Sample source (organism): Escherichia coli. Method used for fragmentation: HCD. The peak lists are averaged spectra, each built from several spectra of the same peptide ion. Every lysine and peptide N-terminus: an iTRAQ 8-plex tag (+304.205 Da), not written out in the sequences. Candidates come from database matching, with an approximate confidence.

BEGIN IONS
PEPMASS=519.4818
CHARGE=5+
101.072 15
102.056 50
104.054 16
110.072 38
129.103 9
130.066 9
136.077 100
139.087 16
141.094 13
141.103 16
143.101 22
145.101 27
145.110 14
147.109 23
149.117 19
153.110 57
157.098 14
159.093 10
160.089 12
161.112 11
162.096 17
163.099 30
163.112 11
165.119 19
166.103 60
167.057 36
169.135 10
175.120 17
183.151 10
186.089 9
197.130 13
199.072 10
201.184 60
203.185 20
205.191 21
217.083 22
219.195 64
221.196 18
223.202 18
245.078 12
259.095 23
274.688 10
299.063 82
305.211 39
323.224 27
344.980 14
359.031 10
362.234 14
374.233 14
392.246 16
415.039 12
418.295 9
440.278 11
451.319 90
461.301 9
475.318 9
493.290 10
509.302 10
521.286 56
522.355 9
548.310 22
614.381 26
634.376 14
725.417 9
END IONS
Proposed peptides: {"SEITDEEYKEFYK": "high, 90%"}
Formula: C97[13C]21H181N24[15N]3O37
Monoisotopic mass: 2592.3727 Da
From protein: Chaperone protein HtpG (htpG, P0A6Z3)
Protein's organism: Escherichia coli
Order taken from the database: T4-F11
Peak identities:
imm(Y)	136.077
y1	451.319
b2	521.286
imm(E)	102.056
tag ion	305.211
y2	614.381
b1	392.246
b3	634.376
a2	493.290
EYK internal	725.417